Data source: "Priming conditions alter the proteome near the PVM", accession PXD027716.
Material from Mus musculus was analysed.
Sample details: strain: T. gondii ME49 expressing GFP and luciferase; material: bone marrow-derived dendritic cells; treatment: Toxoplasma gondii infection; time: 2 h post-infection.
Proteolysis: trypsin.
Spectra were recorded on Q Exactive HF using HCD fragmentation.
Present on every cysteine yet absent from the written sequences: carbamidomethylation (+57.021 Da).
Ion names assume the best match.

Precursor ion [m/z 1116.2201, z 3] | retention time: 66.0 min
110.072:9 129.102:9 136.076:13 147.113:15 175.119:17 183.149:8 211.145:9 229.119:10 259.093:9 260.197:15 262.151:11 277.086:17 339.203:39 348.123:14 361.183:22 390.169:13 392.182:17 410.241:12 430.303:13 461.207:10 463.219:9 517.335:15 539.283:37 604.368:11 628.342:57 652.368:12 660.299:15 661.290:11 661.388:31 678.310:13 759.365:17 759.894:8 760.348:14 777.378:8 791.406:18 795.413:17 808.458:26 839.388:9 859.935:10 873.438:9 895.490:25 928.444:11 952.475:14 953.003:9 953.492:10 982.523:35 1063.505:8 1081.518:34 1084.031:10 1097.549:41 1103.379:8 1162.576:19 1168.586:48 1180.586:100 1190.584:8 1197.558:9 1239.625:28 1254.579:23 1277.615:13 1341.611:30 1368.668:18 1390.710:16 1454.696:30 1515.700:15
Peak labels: 147.113 y1 +K; 260.197 y2 +L; 430.303 y4 +GL; 517.335 y5 +S; 604.368 y6 +S; 661.388 y7 +G; 808.458 y8 +F; 895.490 y9 +S; 982.523 y10 +S; 1097.549 y11 +D; 1168.586 y12 +A; 1239.625 y13 +A; 1368.668 y14 +E; 1515.700 y15 +M[Oxidation]; 1084.031 y21++; 259.093 b2 +EE; 839.388 b7; 952.475 b8 +L; 1081.518 b9 +E; 1180.586 b10 +V; 759.894 b13++ +PLQ; 795.413 b14++ +A; 859.935 b15++ +E; 129.102 y1-H2O; 1063.505 b9-H2O; 1162.576 b10-H2O; 183.149 int(PL-CO); 211.145 int(PL); 229.119 int(EV); 277.086 int(M[Oxidation]E); 339.203 int(PLQ); 348.123 int(M[Oxidation]EA); 390.169 int(EIM[Oxidation]); 410.241 int(PLQA); 461.207 int(AEIM[Oxidation]); 539.283 int(PLQAE); 652.368 int(PLQAEI); 110.072 H immonium
Sequence: EEITTQHLEVPLQAEIM[Oxidation]EAADSSFGSSGLLK
Confidence in the match: secure, 99%
Alternative assignments: n/a
Modifications: oxidation on M17; Elemental formula: C144H232N36O53S; Calculated monoisotopic mass: 3345.6286 Da; Share of listed intensity explained: 65%; Protein: Torsin-3A (Tor3a, Q9ER38); Position in protein: 283-313; Species: Mus musculus